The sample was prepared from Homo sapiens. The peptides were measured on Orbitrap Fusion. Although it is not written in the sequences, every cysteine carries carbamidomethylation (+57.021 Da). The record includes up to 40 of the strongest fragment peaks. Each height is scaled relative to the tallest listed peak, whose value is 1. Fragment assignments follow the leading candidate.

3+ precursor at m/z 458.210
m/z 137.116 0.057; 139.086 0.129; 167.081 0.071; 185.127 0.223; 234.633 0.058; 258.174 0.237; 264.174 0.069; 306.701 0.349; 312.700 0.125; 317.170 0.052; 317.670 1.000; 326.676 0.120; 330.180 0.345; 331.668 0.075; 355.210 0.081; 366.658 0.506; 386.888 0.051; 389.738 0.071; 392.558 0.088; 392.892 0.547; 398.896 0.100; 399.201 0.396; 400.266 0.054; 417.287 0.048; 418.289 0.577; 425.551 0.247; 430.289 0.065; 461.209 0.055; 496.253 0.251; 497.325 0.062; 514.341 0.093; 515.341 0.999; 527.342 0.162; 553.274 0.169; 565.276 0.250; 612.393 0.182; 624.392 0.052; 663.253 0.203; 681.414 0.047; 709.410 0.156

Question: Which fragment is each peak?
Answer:
185.127 → y1 +R[Label:13C(6)15N(4)]
418.289 → y3 +PK[Label:13C(6)15N(2)]
515.341 → y4 +P
258.174 → y4++
612.393 → y5 +P
306.701 → y5++
330.180 → b2 +R[Label:13C(6)15N(4)]Y
497.325 → y4-H2O
681.414 → y6-H3PO4
389.738 → y7-H3PO4++
399.201 → b3-H3PO4
496.253 → b4-H3PO4
663.253 → b5-H3PO4
425.551 → p-H3PO4+++

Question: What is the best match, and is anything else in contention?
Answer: R[Label:13C(6)15N(4)]YS[Phospho]PS[Phospho]PPPK[Label:13C(6)15N(2)]R[Label:13C(6)15N(4)]
Probability: 99%

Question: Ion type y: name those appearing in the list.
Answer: y1, y3, y4 and y5.

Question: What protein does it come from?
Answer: Serine/arginine repetitive matrix protein 1 (SRRM1, Q8IYB3), residues 603 to 612.

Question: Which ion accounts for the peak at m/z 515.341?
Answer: The signal at m/z 515.341 corresponds to y4, namely the last 4 residues (PPKR), charge 1+.